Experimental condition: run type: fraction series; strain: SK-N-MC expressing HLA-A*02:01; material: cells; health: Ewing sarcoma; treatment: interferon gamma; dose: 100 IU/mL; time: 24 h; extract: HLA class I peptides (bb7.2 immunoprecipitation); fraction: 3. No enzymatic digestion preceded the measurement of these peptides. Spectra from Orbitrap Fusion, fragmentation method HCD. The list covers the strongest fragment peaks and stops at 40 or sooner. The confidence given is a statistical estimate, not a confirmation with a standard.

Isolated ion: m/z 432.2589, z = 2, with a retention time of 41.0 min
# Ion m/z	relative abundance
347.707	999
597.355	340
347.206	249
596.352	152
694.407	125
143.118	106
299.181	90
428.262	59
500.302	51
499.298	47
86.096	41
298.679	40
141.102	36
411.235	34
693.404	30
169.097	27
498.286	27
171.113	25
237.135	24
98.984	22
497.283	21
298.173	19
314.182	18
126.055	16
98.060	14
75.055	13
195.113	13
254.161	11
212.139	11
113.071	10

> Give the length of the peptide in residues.
Residues: 9.

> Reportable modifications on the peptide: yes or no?
No, nothing to report.

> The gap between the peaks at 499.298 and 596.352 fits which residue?
Gap: 97.054 | Match: proline (P) | Residue mass: 97.053

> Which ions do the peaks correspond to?
428.26 (y4); 499.30 (y5 +A); 596.35 (y6 +P); 298.68 (y6²⁺); 693.40 (y7 +P); 347.21 (y7²⁺); 171.11 (b2 +GI); 314.18 (y3-NH3); 411.24 (y4-NH3); 143.12 (a2); 86.10 (L/I immonium)

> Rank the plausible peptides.
GIPPAPRGV, firm

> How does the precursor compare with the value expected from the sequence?
+0.9 ppm, based on a calculated m/z of 432.2585.

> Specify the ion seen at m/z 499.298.
mz=499.298; ion=y5; description=the last 5 residues (APRGV), charge 1+

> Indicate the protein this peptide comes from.
Heat shock-related 70 kDa protein 2 (HSPA2, P54652), residues 466 to 474; number of other genes with the same peptide: 6.

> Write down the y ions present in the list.
y4, y5, y6 and y7.